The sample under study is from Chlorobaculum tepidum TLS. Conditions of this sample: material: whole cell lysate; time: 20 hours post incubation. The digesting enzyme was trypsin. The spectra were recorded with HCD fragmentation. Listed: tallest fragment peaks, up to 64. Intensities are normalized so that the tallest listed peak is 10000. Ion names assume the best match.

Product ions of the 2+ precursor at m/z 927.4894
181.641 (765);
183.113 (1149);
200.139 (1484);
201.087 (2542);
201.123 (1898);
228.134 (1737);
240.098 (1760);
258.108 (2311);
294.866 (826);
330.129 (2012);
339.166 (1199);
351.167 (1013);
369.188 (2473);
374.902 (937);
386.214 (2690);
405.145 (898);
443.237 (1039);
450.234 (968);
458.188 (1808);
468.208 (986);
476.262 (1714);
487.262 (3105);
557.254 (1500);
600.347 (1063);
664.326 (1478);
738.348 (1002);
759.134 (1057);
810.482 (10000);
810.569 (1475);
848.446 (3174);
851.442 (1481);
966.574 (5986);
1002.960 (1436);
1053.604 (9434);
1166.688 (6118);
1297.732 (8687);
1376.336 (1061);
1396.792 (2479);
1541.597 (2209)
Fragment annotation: 386.214 is y3, 487.262 is y4, 600.347 is y5, 810.482 is y7, 966.574 is y9, 1053.604 is y10, 1166.688 is y11, 1297.732 is y12, 1396.792 is y13, 201.087 is b2, 330.129 is b3, 458.188 is b4, 557.254 is b5, 369.188 is y3-NH3, 183.113 is int(LS-H2O), 200.139 is int(QV-CO), 201.123 is int(LS), 228.134 is int(QV), 240.098 is int(EQ-H2O), 258.108 is int(EQ)
Call: AEEQVMLSGVPILTPNR [99%]
Elemental formula: C80H136N22O26S; Theoretical neutral mass: 1852.9717 Da; Matched intensity: 74%; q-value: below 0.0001; From protein: Glycosyl transferase family 1 domain-containing protein (CT2204, Q8KAF8); Taxon: Chlorobaculum tepidum; Observed mass: 1852.964 Da